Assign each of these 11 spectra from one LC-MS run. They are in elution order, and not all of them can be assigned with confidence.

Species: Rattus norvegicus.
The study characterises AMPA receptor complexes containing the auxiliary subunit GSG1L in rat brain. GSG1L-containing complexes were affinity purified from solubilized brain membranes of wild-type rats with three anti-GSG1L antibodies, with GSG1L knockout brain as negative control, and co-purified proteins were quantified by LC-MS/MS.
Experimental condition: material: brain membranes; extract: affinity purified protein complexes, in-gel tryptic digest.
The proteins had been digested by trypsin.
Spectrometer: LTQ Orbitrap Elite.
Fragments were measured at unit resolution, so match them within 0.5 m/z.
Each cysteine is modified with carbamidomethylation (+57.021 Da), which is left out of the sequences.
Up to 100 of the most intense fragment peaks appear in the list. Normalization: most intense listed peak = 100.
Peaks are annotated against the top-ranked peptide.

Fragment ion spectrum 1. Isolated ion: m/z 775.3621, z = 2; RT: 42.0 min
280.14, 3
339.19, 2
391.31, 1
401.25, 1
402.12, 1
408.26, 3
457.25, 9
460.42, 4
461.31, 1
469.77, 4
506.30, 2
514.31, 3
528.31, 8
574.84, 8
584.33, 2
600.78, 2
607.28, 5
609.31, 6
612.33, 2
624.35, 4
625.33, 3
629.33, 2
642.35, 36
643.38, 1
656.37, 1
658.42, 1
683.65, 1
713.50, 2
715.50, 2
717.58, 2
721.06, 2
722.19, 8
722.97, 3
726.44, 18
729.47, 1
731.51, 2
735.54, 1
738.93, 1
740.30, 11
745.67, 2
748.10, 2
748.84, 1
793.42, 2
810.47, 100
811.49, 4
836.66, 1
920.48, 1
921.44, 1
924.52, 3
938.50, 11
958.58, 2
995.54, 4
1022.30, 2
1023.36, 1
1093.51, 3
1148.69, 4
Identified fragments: 457.25 is y4 | 528.31 is y5 +A | 810.47 is y8 +PGQ | 938.50 is y9 +Q | 469.77 is y9++ | 1148.69 is y11 +PL | 574.84 is y11++ | 612.33 is b5 | 740.30 is b6 +Q | 1093.51 is b10 | 609.31 is y12-H3PO4++ | 401.25 is b4-H3PO4 | 514.31 is b5-H3PO4 | 642.35 is b6-H3PO4 | 722.19 is b6-H2O | 924.52 is b9-H3PO4 | 995.54 is b10-H3PO4 | 726.44 is p-H3PO4++ | 643.38 is b6-H3PO4 iso1 | 811.49 is y8 iso1
Candidate: SFS[Phospho]PLQPGQAPQGR
P(correct): 98%
Order not shown by the fragments: S1-S3, P4-L5, P7-Q9, P11-R14

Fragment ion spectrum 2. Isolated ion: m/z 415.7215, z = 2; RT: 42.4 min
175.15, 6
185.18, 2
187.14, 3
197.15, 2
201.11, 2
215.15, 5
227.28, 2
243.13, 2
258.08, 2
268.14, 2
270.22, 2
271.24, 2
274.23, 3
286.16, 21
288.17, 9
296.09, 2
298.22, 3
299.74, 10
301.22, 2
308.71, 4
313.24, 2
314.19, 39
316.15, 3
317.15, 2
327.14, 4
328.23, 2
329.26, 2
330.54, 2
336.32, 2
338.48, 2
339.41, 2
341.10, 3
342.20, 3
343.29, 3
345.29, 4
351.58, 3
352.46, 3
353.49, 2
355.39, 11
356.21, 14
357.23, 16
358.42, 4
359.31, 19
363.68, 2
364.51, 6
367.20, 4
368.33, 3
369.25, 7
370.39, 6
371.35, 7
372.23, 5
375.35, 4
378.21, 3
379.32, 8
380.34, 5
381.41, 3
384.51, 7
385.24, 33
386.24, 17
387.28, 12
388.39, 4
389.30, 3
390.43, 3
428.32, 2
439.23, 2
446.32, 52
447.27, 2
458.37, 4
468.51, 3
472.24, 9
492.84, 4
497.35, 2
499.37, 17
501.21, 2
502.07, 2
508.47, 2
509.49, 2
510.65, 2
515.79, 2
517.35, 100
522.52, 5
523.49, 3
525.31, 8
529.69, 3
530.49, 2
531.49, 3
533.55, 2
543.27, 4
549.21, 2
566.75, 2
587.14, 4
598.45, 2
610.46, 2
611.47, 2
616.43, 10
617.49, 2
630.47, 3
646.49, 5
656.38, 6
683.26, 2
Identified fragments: 175.15 is y1 +R | 288.17 is y2 +L | 359.31 is y3 +A | 446.32 is y4 +S | 517.35 is y5 +A | 616.43 is y6 +V | 215.15 is b2 +[Formyl]-AD | 314.19 is b3 +V | 385.24 is b4 +A | 472.24 is b5 +S | 543.27 is b6 +A | 656.38 is b7 +L | 271.24 is y2-NH3 | 428.32 is y4-H2O | 499.37 is y5-H2O | 299.74 is y6-H2O++ | 197.15 is b2-H2O | 367.20 is b4-H2O | 525.31 is b6-H2O | 187.14 is a2 | 286.16 is a3 | 357.23 is a4 or y7-H2O++ | 447.27 is y4 iso1 | 617.49 is y6 iso1
Candidate: [Formyl]-ADVASALR
P(correct): 90%
Order not shown by the fragments: A1-D2

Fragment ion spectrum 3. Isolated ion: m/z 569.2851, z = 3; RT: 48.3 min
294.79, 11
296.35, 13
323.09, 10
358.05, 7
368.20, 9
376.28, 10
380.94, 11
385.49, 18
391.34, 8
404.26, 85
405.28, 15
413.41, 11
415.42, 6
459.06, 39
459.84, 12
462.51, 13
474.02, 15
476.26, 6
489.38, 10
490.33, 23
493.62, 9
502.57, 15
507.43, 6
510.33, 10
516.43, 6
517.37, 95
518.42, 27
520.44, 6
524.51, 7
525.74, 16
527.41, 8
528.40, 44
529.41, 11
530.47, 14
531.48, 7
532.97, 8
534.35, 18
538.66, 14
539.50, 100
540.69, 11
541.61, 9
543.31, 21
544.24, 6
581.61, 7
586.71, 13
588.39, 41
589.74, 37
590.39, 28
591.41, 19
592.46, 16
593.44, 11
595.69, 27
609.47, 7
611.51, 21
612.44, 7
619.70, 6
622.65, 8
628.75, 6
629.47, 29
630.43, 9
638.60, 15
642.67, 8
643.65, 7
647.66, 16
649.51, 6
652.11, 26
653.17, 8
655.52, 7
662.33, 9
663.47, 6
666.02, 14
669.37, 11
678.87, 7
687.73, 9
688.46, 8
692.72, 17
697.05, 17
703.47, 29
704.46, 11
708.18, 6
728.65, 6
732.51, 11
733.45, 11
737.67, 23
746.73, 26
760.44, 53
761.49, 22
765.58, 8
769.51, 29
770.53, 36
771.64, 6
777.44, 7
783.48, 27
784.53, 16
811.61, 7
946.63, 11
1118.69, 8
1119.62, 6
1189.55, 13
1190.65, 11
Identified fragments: 404.26 is y3 +NS[Formyl]R | 517.37 is y4 +I | 588.39 is y5 +A | 294.79 is y5++ | 703.47 is y6 +D | 760.44 is y7 +G | 380.94 is y7++ | 462.51 is y8++ +Y | 539.50 is y10++ +PG | 589.74 is y11++ +T | 647.66 is y12++ +D | 697.05 is y13++ +V | 746.73 is y14++ +V | 413.41 is b4 | 528.40 is b5 +D | 629.47 is b6 +T | 783.48 is b8 +PG | 946.63 is b9 +Y | 474.02 is b9++ | 502.57 is b10++ +G | 1118.69 is b11 +D | 1189.55 is b12 +A | 652.11 is b13++ +I | 510.33 is b5-H2O | 765.58 is b8-H2O | 405.28 is y3 iso1 | 518.42 is y4 iso1 | 529.41 is b5 iso1 | 630.43 is b6 iso1 | 704.46 is y6 iso1 | 761.49 is y7 iso1 | 784.53 is b8 iso1 | 1119.62 is b11 iso1 | 1190.65 is b12 iso1
Candidate: LTVVDTPGYGDAINS[Formyl]R
P(correct): 85%
Order not shown by the fragments: L1-T2, P7-G8, N14-R16

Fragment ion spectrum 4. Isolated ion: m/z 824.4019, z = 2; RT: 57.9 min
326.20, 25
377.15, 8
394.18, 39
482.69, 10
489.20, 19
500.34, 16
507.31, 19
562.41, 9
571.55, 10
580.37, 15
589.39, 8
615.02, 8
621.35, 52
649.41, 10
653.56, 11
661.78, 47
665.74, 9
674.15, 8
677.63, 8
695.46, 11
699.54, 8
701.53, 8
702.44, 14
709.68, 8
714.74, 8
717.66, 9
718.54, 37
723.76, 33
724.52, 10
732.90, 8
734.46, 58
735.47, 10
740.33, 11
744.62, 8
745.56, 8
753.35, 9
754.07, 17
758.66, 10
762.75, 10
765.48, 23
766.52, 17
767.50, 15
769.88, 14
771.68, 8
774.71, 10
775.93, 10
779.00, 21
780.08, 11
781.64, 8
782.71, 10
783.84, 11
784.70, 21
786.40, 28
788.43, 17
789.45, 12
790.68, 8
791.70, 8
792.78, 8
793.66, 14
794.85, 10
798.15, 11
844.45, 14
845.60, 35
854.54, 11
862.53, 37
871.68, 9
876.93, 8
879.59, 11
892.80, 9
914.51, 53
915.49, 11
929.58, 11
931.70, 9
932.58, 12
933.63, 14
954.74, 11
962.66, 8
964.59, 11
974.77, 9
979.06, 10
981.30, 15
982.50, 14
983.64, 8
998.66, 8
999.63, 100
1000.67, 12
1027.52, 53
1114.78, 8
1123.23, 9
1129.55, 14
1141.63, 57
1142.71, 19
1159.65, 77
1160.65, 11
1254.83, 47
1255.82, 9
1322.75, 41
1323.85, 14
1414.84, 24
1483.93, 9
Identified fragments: 394.18 is y3 +CSK | 507.31 is y4 +I | 621.35 is y5 +N | 734.46 is y6 +L | 862.53 is y7 +Q | 999.63 is y8 +H | 500.34 is y8++ | 1159.65 is y9 +C | 580.37 is y9++ | 1322.75 is y10 +Y | 661.78 is y10++ | 718.54 is y11++ +L | 754.07 is y12++ +A | 326.20 is b3 +[Formyl]-IAL | 649.41 is b5 +YC | 786.40 is b6 +H | 914.51 is b7 +Q | 1027.52 is b8 +L | 1141.63 is b9 +N | 1254.83 is b10 +I | 735.47 is y6 iso1 | 915.49 is b7 iso1 | 1000.67 is y8 iso1 | 1142.71 is b9 iso1 | 1160.65 is y9 iso1 | 1255.82 is b10 iso1 | 1323.85 is y10 iso1
Candidate: [Formyl]-IALYCHQLNICSK
P(correct): 85%
Order not shown by the fragments: C11-K13

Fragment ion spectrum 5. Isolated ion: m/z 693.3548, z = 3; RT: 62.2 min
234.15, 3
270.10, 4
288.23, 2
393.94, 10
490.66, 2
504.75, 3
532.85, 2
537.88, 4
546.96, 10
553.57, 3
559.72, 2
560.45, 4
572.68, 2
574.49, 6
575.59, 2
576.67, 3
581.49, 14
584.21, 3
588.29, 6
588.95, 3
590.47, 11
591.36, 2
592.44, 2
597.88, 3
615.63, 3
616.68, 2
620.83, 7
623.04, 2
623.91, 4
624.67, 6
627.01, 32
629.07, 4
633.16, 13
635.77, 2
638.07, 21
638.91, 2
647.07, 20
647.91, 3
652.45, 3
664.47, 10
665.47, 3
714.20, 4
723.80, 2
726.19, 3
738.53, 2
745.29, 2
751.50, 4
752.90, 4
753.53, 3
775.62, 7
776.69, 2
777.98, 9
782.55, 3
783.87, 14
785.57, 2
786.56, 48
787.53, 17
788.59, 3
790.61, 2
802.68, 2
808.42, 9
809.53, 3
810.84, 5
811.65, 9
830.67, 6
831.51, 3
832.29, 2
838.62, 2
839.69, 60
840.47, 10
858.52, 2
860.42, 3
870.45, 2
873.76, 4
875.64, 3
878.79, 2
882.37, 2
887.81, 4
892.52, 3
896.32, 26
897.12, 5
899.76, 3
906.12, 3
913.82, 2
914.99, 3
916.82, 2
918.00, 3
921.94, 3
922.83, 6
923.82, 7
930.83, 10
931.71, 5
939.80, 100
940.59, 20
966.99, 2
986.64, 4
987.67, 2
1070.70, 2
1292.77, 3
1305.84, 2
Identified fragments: 234.15 is y2 +SK | 574.49 is y5 +QLV | 786.56 is y7 +PD | 393.94 is y7++ | 986.64 is y9 +SL | 782.55 is y14++ | 839.69 is y16++ +GG | 896.32 is y17++ +L | 939.80 is y18++ +S | 288.23 is b3 +SLS | 652.45 is b7 | 751.50 is b8 +V | 808.42 is b9 +G | 546.96 is b11++ +FD[Cation:Na] | 590.47 is b12++ +S | 1292.77 is b13 +L | 647.07 is b13++ | 752.90 is b15++ +PD | 270.10 is b3-H2O | 581.49 is b12-H2O++ | 638.07 is b13-H2O++ | 627.01 is y18+++ or y11-H2O++ | 664.47 is y12++ or y19+++ | 930.83 is y18-H2O++ or y18-NH3++ | 575.59 is y5 iso1 | 787.53 is y7 iso1 | 809.53 is b9 iso1 | 987.67 is y9 iso1
Candidate: SLSLGGHVGFDSLPDQLVSK and a sodium ion in place of a proton (+21.982 Da), position not fixed by the fragments
P(correct): 90%
Organism: Rattus norvegicus

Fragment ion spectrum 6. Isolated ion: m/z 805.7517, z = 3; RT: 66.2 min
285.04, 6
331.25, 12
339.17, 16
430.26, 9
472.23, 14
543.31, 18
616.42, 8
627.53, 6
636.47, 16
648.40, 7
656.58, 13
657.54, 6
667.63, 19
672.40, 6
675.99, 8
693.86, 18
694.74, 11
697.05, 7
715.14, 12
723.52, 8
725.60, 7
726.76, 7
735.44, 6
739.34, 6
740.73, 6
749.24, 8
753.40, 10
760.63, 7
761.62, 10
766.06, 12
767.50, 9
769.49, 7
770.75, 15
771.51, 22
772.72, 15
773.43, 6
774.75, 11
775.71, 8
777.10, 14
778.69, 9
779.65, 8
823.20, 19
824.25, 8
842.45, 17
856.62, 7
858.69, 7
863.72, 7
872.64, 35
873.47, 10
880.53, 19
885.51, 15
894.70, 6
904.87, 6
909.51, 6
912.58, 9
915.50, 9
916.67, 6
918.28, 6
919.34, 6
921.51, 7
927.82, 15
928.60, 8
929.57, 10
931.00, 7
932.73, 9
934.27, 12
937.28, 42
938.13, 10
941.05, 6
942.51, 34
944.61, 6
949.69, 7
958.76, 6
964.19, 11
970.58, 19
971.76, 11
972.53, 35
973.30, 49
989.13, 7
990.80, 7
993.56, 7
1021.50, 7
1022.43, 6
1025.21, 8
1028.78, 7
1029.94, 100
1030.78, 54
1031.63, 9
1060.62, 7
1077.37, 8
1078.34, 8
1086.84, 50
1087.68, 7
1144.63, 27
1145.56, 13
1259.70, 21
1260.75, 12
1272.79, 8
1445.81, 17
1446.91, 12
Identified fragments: 331.25 is y3 +LAK | 430.26 is y4 +V | 656.58 is y6 +II | 771.51 is y7 +D | 885.51 is y8 +N | 942.51 is y9 +G | 1144.63 is y11 +DS | 1259.70 is y12 +D | 1445.81 is y13 +W | 723.52 is y13++ | 872.64 is y16++ +VAK | 972.53 is y18++ +AE | 1029.94 is y19++ +D | 1086.84 is y20++ +L | 767.50 is y21+++ +K | 472.23 is b4 | 672.40 is b6 +AE | 842.45 is b8 +VA | 970.58 is b9 +K | 636.47 is b11++ +WD | 693.86 is b12++ +D | 766.06 is b14++ +SG | 880.53 is b16++ +ND | 993.56 is b18++ +II | 339.17 is b3-H2O | 753.40 is b7-H2O | 543.31 is b5 or y5 | 823.20 is y15++ or b15++ | 937.28 is y17++ or b17++ | 657.54 is y6 iso1 | 971.76 is b9 iso1 | 1145.56 is y11 iso1 | 1260.75 is y12 iso1 | 1446.91 is y13 iso1
Candidate: S[Formyl]KLDAEVAKWDDSGNDIIVLAK
P(correct): 40%
Alternative assignments: [Formyl]-SKLDAEVAKWDDSGNDIIVLAK, 25%; SK[Formyl]LDAEVAKWDDSGNDIIVLAK, 25%
Organism: Rattus norvegicus

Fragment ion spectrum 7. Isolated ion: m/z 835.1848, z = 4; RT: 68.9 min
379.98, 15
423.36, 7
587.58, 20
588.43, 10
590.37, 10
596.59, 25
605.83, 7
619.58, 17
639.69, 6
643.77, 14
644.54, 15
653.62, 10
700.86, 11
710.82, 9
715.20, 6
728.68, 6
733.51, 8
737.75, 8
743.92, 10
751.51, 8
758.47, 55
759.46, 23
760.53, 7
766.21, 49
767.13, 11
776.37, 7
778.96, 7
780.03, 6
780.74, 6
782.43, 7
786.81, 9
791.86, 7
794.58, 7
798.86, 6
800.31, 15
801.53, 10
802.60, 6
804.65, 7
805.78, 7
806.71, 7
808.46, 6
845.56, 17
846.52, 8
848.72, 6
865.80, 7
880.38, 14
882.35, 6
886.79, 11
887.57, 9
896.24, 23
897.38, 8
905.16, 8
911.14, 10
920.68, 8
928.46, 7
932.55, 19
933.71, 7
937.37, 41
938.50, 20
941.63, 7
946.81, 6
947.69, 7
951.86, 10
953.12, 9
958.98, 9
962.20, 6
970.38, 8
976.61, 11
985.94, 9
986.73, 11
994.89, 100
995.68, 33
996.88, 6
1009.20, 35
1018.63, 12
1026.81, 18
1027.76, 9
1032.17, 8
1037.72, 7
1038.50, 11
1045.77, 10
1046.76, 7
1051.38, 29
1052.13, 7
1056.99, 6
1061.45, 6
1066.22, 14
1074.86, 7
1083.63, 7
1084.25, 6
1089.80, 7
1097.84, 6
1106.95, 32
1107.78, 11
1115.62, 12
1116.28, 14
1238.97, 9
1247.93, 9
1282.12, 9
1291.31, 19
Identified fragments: 758.47 is y7 | 379.98 is y7++ | 845.56 is y8 +S | 932.55 is y9 +S | 1045.77 is y10 +L | 766.21 is y14++ | 880.38 is y16++ +DI | 937.37 is y17++ +N | 994.89 is y18++ +D | 1051.38 is y19++ +L | 1026.81 is b18++ | 590.37 is y5 or b5 | 759.46 is y7 iso1 | 846.52 is y8 iso1 | 933.71 is y9 iso1 | 1046.76 is y10 iso1
Candidate: [Formyl]-IITHPNFNGNTLDNDIMLIKLSSPATLNSR
P(correct): 55%
Alternative assignments: IITHPNFNGNT[Formyl]LDNDIMLIKLSSPATLNSR, 20%; IIT[Formyl]HPNFNGNTLDNDIMLIKLSSPATLNSR, 15%
Organism: Sus scrofa

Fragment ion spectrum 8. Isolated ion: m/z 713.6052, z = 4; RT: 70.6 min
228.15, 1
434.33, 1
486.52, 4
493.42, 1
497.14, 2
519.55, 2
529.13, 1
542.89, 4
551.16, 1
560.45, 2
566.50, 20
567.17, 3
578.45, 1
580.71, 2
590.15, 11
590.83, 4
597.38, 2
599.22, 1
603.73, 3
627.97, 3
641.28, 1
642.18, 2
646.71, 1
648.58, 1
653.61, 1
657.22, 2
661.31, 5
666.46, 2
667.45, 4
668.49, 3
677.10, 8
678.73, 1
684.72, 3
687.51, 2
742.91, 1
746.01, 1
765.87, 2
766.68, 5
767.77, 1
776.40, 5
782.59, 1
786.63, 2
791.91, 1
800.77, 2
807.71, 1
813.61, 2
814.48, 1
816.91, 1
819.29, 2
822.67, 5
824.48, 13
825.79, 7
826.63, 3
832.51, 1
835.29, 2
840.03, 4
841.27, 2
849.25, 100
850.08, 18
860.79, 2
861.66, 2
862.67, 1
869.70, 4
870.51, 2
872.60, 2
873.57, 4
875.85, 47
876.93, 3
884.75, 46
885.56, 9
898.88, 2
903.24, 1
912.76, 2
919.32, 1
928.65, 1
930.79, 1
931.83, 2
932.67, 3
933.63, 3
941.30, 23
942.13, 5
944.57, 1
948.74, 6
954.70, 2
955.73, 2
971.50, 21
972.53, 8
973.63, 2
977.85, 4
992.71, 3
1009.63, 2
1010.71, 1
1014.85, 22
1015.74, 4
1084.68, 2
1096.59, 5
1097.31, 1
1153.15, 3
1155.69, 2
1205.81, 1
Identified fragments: 667.45 is y5 | 992.71 is y8 +PLD | 849.25 is y15++ | 566.50 is y15+++ | 884.75 is y16++ +A | 590.15 is y16+++ | 941.30 is y17++ +I | 1014.85 is y18++ +F | 677.10 is y18+++ | 875.85 is y22+++ | 661.31 is b5 | 824.48 is b6 +Y | 971.50 is b7 +F | 972.53 is b7 iso1
Candidate: VQCCLYFIAPS[Formyl]GHGLKPLDIEFMK
P(correct): 85%
Order not shown by the fragments: V1-Q2, C3-L5, P10-K16, P17-D19, I20-K24

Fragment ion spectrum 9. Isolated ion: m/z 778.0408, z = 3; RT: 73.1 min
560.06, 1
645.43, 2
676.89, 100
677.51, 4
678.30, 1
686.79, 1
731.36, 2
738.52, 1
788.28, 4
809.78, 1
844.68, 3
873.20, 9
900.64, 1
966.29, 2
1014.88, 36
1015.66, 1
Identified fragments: 844.68 is y14++ | 873.20 is y15++ +G | 966.29 is y16++ +W | 1014.88 is y17++ +P | 676.89 is y17+++ | 645.43 is b5
Candidate: [Formyl]-LYPWGIVEVENQAHCDFVK
P(correct): 35%

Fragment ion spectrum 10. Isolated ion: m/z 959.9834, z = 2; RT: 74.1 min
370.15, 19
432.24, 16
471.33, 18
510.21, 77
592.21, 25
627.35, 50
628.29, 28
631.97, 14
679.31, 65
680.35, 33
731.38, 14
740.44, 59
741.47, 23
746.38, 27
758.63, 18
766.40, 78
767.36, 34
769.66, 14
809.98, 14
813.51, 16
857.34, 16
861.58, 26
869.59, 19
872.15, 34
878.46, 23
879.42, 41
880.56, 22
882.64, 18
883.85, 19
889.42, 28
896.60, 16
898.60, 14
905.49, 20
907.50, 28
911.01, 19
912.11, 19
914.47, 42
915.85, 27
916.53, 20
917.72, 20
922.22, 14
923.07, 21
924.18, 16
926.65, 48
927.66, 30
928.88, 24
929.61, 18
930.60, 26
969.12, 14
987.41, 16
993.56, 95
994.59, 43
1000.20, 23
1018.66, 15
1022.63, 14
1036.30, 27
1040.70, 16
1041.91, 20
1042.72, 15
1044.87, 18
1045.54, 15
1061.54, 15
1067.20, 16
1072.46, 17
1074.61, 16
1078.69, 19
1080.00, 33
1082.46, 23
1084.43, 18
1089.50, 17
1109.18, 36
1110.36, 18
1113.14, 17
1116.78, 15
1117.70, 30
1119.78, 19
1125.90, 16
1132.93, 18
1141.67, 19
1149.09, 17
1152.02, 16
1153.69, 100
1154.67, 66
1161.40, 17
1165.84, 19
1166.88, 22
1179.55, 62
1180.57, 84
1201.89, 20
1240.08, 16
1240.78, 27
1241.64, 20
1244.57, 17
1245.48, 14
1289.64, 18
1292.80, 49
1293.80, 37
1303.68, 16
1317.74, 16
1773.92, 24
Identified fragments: 432.24 is y4 | 592.21 is y5 +C | 679.31 is y6 +S | 766.40 is y7 +S | 879.42 is y8 +L | 993.56 is y9 +N | 1179.55 is y10 +W | 1292.80 is y11 +L | 370.15 is b3 +[Formyl]-ELV | 471.33 is b4 +T | 627.35 is b6 +GV | 740.44 is b7 +L | 926.65 is b8 +W | 1040.70 is b9 +N | 1153.69 is b10 +L | 1240.78 is b11 +S | 510.21 is b5-H2O | 1022.63 is b9-H2O | 680.35 is y6 iso1 | 741.47 is b7 iso1 | 767.36 is y7 iso1 | 880.56 is y8 iso1 | 927.66 is b8 iso1 | 994.59 is y9 iso1 | 1154.67 is b10 iso1 | 1241.64 is b11 iso1 | 1293.80 is y11 iso1
Candidate: [Formyl]-ELVTGVLWNLSSCDAVK
P(correct): 90%
Order not shown by the fragments: E1-V3, G5-V6, D14-K17

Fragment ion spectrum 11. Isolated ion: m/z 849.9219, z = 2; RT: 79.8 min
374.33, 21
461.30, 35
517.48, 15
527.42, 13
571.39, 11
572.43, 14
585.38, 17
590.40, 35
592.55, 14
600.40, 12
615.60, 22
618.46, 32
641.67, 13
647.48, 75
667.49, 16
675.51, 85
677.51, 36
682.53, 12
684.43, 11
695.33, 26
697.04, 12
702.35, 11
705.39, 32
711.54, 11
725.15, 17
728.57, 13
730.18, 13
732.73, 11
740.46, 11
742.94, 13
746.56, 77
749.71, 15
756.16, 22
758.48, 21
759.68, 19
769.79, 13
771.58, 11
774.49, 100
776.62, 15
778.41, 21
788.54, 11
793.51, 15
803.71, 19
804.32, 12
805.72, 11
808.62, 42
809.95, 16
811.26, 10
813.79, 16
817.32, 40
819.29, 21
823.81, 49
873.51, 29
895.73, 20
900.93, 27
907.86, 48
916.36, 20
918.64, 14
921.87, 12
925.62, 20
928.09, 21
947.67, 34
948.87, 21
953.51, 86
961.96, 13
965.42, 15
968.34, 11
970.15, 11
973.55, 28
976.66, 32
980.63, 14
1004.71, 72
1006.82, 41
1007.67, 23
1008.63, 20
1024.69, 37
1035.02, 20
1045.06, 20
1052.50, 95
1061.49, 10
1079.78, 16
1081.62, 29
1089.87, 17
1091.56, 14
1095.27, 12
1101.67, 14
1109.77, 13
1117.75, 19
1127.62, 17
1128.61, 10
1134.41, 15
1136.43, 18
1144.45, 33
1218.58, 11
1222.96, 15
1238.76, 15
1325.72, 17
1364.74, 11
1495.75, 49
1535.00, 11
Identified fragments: none made
Candidate: unknown